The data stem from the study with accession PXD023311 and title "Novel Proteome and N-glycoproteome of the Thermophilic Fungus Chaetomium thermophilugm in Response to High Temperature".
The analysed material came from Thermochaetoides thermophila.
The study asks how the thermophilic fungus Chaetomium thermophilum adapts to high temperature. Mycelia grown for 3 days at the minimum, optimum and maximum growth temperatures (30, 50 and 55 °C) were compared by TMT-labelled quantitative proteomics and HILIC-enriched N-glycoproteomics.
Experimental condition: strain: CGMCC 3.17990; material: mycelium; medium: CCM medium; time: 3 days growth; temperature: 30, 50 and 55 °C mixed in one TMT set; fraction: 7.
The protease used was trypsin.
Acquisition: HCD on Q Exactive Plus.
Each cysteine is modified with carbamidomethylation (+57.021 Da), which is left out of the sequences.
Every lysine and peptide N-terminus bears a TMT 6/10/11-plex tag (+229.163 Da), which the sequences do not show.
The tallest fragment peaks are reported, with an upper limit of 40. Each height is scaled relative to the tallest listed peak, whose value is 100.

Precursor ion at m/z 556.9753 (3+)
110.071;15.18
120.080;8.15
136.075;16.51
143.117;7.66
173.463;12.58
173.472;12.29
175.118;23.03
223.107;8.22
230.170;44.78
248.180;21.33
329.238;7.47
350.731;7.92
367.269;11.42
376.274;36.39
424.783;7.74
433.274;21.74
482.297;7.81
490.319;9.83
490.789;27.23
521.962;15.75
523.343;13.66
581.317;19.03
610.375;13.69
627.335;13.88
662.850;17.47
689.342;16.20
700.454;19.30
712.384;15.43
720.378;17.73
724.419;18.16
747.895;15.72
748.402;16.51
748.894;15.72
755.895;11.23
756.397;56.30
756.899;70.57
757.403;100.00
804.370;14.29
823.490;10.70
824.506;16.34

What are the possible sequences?
WSADDKYVAR - very strong, 99%

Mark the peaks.
175.118 is y1, 433.274 is y5++, 490.789 is y6++, 627.335 is y9++, 689.342 is b4, 804.370 is b5, 581.317 is b6++, 662.850 is b7++, 712.384 is b8++, 747.895 is b9++, 136.075 is imm(Y), 230.170 is whole tag, 748.402 is b9++ isotope

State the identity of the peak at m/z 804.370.
Peak m/z 804.370 -> b5: the first 5 residues (WSADD), charge 1+.

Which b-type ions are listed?
b4, b5, b6, b7, b8 and b9.